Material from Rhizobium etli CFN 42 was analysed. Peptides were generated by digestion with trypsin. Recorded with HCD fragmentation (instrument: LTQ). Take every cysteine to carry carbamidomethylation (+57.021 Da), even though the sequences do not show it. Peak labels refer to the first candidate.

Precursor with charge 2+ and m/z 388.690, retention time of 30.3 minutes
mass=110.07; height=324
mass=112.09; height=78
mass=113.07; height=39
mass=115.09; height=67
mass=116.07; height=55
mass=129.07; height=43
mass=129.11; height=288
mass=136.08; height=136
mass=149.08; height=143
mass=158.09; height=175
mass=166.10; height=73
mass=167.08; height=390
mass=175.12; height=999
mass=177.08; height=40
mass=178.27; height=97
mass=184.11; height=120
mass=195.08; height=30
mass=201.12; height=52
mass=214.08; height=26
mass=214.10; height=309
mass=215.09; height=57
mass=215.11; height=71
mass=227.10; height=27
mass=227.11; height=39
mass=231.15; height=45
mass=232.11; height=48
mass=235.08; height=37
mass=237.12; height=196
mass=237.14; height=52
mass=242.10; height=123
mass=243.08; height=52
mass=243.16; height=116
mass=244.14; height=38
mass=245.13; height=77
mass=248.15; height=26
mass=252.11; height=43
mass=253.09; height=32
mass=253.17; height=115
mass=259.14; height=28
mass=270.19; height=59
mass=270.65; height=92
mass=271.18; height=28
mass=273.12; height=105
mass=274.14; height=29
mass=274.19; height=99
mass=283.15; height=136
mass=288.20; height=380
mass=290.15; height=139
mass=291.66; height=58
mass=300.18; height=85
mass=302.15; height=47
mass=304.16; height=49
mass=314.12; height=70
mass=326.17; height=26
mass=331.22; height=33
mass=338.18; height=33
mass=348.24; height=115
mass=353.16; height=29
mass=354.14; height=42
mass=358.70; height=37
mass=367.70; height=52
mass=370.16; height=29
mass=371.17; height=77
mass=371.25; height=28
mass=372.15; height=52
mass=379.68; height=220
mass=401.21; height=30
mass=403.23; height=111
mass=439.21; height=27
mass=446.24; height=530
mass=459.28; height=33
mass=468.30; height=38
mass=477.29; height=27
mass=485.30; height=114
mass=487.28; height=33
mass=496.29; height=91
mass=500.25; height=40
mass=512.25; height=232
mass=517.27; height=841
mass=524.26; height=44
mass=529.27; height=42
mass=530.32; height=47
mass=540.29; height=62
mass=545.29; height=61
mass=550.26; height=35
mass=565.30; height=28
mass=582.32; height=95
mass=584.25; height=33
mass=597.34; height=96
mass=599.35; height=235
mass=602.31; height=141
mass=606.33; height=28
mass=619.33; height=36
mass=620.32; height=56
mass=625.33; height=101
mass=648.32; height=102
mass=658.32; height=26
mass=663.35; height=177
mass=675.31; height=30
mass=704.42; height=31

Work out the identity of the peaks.
175.12: y1 +R
290.15: y2 +D
446.24: y4 +GV
517.27: y5 +A
259.14: y5++
648.32: y6 +M
158.09: y1-NH3
273.12: y2-NH3
500.25: y5-NH3
242.10: b2-H2O
243.08: b2-NH3
314.12: b3-NH3
370.16: b4-H2O
584.25: b6-H2O
232.11: a2
379.68: precursor-H2O++
112.09: R-NH3 immonium

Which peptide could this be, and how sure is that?
QMAGVDR
Posterior probability: 98%
Also possible: none close
Further peaks fit a co-eluting peptide: IRPEEHDIR, charge 3, m/z 388.88; its peaks: b2 270.19, y2 288.20, y3 403.23, b4 496.29, y4 540.29, b5 625.33